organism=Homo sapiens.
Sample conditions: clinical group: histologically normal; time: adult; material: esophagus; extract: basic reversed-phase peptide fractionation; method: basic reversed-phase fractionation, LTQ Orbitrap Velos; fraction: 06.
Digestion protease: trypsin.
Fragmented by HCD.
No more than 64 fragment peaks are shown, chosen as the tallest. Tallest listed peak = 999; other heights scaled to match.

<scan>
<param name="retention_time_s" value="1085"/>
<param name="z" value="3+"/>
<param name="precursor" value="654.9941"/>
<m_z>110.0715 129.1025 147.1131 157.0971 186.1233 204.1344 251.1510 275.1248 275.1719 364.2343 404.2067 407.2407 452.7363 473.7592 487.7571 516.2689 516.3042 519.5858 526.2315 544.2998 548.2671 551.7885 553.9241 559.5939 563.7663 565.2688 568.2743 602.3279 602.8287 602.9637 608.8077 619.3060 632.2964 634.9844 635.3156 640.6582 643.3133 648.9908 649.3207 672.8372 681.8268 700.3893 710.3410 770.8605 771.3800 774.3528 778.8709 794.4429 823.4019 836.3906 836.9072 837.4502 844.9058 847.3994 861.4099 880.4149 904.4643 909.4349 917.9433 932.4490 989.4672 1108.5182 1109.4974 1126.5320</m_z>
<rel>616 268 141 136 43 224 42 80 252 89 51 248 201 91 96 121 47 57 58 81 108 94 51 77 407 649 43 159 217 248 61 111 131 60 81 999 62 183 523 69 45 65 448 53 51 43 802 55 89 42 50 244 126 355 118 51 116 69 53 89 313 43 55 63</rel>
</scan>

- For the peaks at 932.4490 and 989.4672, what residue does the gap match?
  Measured gap 57.0182 versus residue mass 57.0215: a match to glycine (G).

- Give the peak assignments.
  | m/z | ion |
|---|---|
| 110.07 | immonium H |
| 129.10 | a(1) |
| 147.11 | y(1) |
| 157.10 | b(1) |
| 186.12 | y(2)-H2O |
| 204.13 | y(2) |
| 251.15 | internal IH |
| 275.12 | internal HH |
| 275.17 | y(3) |
| 407.24 | b(3) |
| 487.76 | b(8)^2 |
| 516.27 | b(9)^2 |
| 516.30 | a(4) |
| 519.59 | y(16)^3 |
| 544.30 | b(4) |
| 548.27 | y(6) |
| 551.79 | b(10)^2 |
| 563.77 | y(12)^2 |
| 565.27 | y(17)^3 |
| 602.96 | y(18)^3 |
| 608.81 | b(11)^2 |
| 619.31 | y(7) |
| 632.30 | y(13)^2 |
| 648.99 | precursor-H2O^3 |
| 649.32 | precursor-NH3^3 |
| 672.84 | b(12)^2 |
| 681.83 | y(14)^2 |
| 700.39 | b(6) |
| 710.34 | y(15)^2 |
| 771.38 | b(15)-H2O^2 |
| 778.87 | y(16)^2 |
| 836.39 | b(16)-NH3^2 |
| 837.45 | b(7) |
| 844.91 | b(16)^2 |
| 847.40 | y(17)^2 |
| 861.41 | y(9) |
| 932.45 | y(10) |
| 989.47 | y(11) |
| 1108.52 | y(12)-H2O |
| 1109.50 | y(12)-NH3 |
| 1126.53 | y(12) |

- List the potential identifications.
  [+43.0058]-LIHHGVHHGANQAGSEAGK, probability 99%